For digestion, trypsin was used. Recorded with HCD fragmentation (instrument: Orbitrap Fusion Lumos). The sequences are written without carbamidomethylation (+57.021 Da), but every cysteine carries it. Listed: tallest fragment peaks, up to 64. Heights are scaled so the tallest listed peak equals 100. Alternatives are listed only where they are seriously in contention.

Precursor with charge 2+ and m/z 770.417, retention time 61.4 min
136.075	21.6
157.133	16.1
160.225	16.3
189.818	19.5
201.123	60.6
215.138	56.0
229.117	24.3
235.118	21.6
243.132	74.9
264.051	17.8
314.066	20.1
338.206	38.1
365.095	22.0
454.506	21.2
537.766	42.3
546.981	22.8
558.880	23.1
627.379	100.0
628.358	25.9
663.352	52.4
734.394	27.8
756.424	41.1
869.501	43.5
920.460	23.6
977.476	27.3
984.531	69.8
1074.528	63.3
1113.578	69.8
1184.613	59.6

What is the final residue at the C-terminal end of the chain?
Residue: arginine (R).

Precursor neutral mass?
Applying (m/z − 1.00728) × 2 yields 1538.819 Da.

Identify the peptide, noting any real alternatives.
1. ELLAEDLEPLIER - 99%

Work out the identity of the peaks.
627.379 (y5); 756.424 (y6); 869.501 (y7); 984.531 (y8); 1113.578 (y9); 1184.613 (y10); 243.132 (b2); 338.206 (b3-H2O); 215.138 (a2)
Likely also present: DIDDLIM(ox)GCGQPGGEAGFNIGR (3+, m/z 770.02): 229.117 (b2); 663.352 (y6); 734.394 (y7); 977.476 (y10); 1074.528 (y11)